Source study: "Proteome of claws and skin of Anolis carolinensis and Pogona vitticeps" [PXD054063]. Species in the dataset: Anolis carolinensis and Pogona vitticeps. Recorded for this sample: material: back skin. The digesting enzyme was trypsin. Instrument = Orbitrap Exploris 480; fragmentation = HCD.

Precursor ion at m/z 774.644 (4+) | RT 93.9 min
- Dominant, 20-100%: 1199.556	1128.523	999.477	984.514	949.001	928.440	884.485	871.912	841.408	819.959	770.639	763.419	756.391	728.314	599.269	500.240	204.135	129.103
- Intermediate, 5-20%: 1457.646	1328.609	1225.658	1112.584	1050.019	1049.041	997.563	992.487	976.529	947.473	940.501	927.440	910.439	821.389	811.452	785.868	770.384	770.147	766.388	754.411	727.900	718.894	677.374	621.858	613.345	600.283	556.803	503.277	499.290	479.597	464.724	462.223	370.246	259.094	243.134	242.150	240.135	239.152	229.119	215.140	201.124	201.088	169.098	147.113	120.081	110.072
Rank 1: KQIEQEKIDLQTALEEAEASLEHEEGK 99%
Mods: none
Calculated mass: 3094.5306 Da
Neutral mass: 3094.547 Da
Order not shown by the fragments: K1-I3, Q5-E6, E22-H23
Peak labels:
H immonium 110.072
b2-H2O++ 120.081
y1-H2O+ 129.103
y1+ 147.113
int EA 201.088
int SL 201.124
y2+ 204.135
int IE-CO 215.140
int ID 229.119
b2-H2O+ 239.152
b2-NH3+ 240.135
int QI 242.150
int IE 243.134
int EE 259.094
b3+ 370.246
y4+ 462.223
y8++ 464.724
b4+ 499.290
y9++ 500.240
b9++ 556.803
y11++ 600.283
b10++ 613.345
b11++ 677.374
b12-H2O++ 718.894
b12++ 727.900
y6+ 728.314
b13-H2O++ 754.411
b6+ 756.391
b13++ 763.419
parent-H2O++++ 770.147
parent-NH3++++ 770.384
parent-NH3++++ M+1 770.639
y14++ 785.868
b14-NH3++ 811.452
b14++ 819.959
y15++ 821.389
y7+ 841.408
y16++ 871.912
b7+ 884.485
y8-H2O+ 910.439
y8+ 928.440
b16-NH3++ 940.501
b16++ 949.001
b17++ 984.514
y18++ 992.487
b8+ 997.563
y9+ 999.477
b18++ 1049.041
y10+ 1128.523
y11+ 1199.556
y12+ 1328.609
y13+ 1457.646